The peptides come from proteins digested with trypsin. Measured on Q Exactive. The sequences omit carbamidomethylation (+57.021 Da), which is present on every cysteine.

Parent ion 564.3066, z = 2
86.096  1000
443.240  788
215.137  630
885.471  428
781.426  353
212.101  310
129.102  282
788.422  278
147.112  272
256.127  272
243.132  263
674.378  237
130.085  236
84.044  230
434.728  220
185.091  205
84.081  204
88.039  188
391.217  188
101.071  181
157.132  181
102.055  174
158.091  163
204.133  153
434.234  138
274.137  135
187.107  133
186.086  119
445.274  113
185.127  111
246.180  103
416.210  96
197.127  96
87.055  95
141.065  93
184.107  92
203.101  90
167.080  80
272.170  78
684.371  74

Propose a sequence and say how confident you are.
LEPNTQAQVK
ID confidence: 0.99
Competing matches: none

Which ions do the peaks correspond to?
  147.112 y1
  246.180 y2
  445.274 y4
  674.378 y6
  788.422 y7
  885.471 y8
  443.240 y8(2+)
  243.132 b2
  129.102 y1-18
  130.085 y1-17
  434.234 y8-18(2+)
  434.728 y8-17(2+)
  215.137 a2
  184.107 PN-28 internal
  212.101 PN internal
  84.044 Imm-E-18
  84.081 Imm-K-17
  86.096 Imm-L/I
  87.055 Imm-N
  101.071 Imm-Q
  102.055 Imm-E

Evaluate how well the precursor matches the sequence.
m/z (calc) = 564.3064; error = +0.4 ppm.

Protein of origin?
AP-2 complex subunit alpha (AP2A2, A0A671U2W7), residues 924 to 933.